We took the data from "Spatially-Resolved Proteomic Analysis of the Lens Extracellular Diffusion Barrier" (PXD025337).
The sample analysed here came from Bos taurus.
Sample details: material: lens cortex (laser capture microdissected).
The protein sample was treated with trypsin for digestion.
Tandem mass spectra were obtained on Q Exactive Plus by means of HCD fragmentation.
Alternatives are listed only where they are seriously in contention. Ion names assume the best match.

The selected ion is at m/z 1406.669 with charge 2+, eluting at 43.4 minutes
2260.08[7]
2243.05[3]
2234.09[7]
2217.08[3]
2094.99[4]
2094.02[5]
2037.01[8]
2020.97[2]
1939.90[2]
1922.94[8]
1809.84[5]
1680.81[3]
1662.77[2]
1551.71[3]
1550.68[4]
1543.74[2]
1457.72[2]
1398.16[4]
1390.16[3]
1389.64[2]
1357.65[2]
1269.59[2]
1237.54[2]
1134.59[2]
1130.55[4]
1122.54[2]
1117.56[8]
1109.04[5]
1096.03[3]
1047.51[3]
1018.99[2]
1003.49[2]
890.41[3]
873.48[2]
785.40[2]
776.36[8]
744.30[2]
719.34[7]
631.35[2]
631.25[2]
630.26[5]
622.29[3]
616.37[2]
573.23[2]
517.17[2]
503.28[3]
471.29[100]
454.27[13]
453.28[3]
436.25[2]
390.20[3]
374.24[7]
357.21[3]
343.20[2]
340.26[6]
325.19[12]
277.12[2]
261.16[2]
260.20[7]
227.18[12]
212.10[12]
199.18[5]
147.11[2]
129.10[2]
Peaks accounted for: {"y1+": 147.11, "y2+": 260.20, "y3+": 374.24, "y4+": 471.29, "y5+": 622.29, "y6+": 719.34, "y7+": 776.36, "y8+": 890.41, "y9+": 1003.49, "y11+": 1269.59, "b2+": 227.18, "b3+": 340.26, "b5+": 616.37, "b9+": 1134.59, "b13+": 1543.74, "b14+": 1680.81, "b15+": 1809.84, "b16+": 1922.94, "b17++": 1018.99, "b18+": 2094.02, "b18++": 1047.51, "b19++": 1096.03, "y1-H2O+": 129.10, "y3-NH3+": 357.21, "y4-H2O+": 453.28, "y4-NH3+": 454.27, "b9-NH3+": 1117.56, "a2+": 199.18, "precursor-NH3++": 1398.16, "internal PN": 212.10, "internal IF": 261.16, "internal FE": 277.12, "internal PNL": 325.19, "internal IFE": 390.20, "internal IIFE": 503.28, "internal PC(+47.98)PNL": 573.23}
Interpretation: IIIFEQENFQGHSHELNGPC(+47.98)PNLK (0.90)
PTMs: trioxidation on C20
Elemental formula: C123H186N34O40S
Share of listed intensity explained: 76%
Protein: Beta-crystallin B2 (CRYBB2, P02522)
Residues: 19-42
Measured neutral mass: 2811.323 Da
Order not fixed by the main ion series: F4-E5, Q6-F9, Q10-S13